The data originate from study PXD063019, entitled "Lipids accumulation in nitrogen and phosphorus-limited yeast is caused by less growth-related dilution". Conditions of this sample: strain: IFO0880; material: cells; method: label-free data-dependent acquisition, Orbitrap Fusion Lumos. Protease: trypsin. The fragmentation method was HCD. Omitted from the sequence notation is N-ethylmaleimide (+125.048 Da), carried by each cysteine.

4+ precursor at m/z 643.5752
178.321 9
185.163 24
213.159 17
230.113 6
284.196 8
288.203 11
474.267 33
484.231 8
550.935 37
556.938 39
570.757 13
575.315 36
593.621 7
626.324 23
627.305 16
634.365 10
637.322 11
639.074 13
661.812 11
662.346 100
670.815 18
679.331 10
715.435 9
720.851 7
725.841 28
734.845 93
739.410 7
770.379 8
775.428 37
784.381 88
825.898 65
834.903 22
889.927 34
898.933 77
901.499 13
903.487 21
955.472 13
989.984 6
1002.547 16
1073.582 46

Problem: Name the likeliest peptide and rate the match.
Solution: MRGEEASIEHLSQVTQLSTGEIR, 99%

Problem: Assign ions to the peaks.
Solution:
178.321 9 n/a
185.163 24 n/a
213.159 17 n/a
230.113 6 internal TQ
284.196 8 n/a
288.203 11 y2
474.267 33 y4
484.231 8 n/a
550.935 37 n/a
556.938 39 b15^3+
570.757 13 b10^2+
575.315 36 y5
593.621 7 n/a
626.324 23 n/a
627.305 16 b11^2+
634.365 10 n/a
637.322 11 b17^3+
639.074 13 precursor-H2O^4+
661.812 11 b12-H2O^2+
662.346 100 y6
670.815 18 b12^2+
679.331 10 n/a
715.435 9 n/a
720.851 7 n/a
725.841 28 b13-H2O^2+
734.845 93 b13^2+
739.410 7 n/a
770.379 8 n/a
775.428 37 y7
784.381 88 b14^2+
825.898 65 b15-H2O^2+
834.903 22 b15^2+
889.927 34 b16-H2O^2+
898.933 77 b16^2+
901.499 13 n/a
903.487 21 y8
955.472 13 b17^2+
989.984 6 b18-H2O^2+
1002.547 16 n/a
1073.582 46 n/a

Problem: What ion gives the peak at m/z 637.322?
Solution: m/z 637.322 corresponds to b17^3+, i.e. the first 17 residues (MRGEEASIEHLSQVTQL), charge 3+.

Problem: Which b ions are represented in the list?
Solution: b10, b11, b12, b13, b14, b15, b16 and b17.

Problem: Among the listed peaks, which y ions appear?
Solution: y2, y4, y5, y6, y7 and y8.